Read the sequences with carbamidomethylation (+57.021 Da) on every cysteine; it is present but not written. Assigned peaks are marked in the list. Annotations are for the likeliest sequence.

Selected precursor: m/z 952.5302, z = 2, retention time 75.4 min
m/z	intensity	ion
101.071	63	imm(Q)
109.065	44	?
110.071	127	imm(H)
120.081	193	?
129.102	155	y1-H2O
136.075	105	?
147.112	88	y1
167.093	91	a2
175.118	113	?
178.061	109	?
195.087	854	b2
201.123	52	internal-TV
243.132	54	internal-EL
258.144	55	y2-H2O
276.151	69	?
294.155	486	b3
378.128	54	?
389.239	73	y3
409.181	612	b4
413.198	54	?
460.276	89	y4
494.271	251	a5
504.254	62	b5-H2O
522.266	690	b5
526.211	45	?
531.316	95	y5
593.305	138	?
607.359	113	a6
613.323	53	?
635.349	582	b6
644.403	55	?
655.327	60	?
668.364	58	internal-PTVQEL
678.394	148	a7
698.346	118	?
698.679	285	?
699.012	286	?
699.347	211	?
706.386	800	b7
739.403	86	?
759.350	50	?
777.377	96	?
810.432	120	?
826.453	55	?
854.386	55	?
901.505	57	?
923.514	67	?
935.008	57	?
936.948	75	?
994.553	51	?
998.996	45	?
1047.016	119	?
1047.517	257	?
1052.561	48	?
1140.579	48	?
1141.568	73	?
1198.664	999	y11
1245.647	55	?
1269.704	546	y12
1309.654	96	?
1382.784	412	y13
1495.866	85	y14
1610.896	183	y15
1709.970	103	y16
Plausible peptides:
- GHVDILAPTVQELAALEK (prob. 99%)
Mods: none | Elemental formula: C85H142N22O27 | Theoretical neutral mass: 1903.0415 Da | Mass error: +2.3 ppm | Protein: ATP-dependent RNA helicase DDX1 (DDX1, Q92499) | Organism: Homo sapiens | Measured neutral mass: 1903.046 Da | Stretches of unproven order: G1-H2, P8-L13, L16-E17

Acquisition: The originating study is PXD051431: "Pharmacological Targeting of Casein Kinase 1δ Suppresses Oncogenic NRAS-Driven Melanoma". The sample analysed here came from Homo sapiens. Conditions of this sample: material: cells; treatment: bait: FLAG-S-USP46; extract: tandem affinity purification (anti-FLAG then S-protein). The peptides come from proteins digested with trypsin. Spectra were recorded on Q Exactive using HCD fragmentation.